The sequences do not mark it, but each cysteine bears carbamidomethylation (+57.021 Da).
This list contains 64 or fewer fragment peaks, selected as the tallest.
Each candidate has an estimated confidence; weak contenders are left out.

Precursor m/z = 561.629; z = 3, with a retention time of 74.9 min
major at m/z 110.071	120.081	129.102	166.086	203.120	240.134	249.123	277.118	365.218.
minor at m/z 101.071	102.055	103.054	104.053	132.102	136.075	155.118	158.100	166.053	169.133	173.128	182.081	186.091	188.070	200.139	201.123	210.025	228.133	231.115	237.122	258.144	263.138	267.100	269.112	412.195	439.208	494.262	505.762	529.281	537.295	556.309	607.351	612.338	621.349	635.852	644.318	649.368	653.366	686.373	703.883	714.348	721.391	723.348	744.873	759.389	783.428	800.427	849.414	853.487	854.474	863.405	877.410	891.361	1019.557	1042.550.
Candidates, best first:
  FETSAKANINIEKAF (prob. 99%)
Theoretical neutral mass: 1681.8675 Da | Bond coverage: 10 of 14 | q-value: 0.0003 | Organism: Homo sapiens | Stretches of unproven order: F1-E2, S4-K6, A7-N8
Marked peaks:
  120.081 immonium F
  249.123 a2
  277.118 b2
  166.086 y1
  240.134 int(EK-18)
  365.218 y3
  703.883 y13(2+)
  200.139 int(AK)
  102.055 immonium E
  494.262 y4
  228.133 int(NI)
  721.391 y6
  237.122 y2
  258.144 int(EK)
  607.351 y5
  1019.557 y9
  759.389 b14(2+)
  849.414 b8
  653.366 y12(2+)

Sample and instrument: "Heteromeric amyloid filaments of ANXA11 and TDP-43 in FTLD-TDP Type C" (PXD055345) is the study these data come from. The sample was sourced from Homo sapiens. The sample: material: prefrontal cortex, sarkosyl-insoluble filament extract; clinical group: FTLD-TDP type C; extract: sarkosyl-insoluble, chymotrypsin digest; fraction: 4. Peptides were generated by digestion with chymotrypsin. Precursors were fragmented using HCD; instrument: Q Exactive Plus.